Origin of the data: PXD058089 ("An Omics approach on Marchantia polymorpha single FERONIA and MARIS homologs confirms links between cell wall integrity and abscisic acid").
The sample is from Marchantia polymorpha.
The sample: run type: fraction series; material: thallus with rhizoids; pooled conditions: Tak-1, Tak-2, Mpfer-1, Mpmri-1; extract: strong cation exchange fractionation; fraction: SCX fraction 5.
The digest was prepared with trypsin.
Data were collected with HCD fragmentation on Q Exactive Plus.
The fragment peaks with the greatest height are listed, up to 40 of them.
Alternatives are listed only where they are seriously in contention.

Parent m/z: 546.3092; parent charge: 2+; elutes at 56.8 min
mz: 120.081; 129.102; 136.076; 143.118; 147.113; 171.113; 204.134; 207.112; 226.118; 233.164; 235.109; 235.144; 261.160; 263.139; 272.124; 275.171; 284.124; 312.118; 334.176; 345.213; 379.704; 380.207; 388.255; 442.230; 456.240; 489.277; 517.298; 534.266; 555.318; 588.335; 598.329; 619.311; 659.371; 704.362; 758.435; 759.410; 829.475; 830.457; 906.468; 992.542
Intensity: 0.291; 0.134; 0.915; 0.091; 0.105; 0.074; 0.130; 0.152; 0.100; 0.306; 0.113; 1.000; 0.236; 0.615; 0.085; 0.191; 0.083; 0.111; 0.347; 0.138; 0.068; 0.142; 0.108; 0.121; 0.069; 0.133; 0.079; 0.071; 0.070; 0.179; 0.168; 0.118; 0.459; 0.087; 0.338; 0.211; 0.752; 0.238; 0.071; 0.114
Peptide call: VYAVAAEIAGK [very strong, 99%]
Calculated monoisotopic mass: 1090.6023 Da | Share of listed intensity explained: 69% | Bond coverage: 10 of 10 | Neutral mass: 1090.604 Da
Marked peaks:
129.102 y1-H2O
136.076 imm Y
143.118 int. AV-CO
147.113 y1
171.113 int. AV
204.134 y2
207.112 int. YA-CO
235.109 int. YA
235.144 a2
263.139 b2
272.124 int. AAE
275.171 y3
334.176 b3
388.255 y4
517.298 y5
588.335 y6
659.371 y7
704.362 b7
758.435 y8
829.475 y9
992.542 y10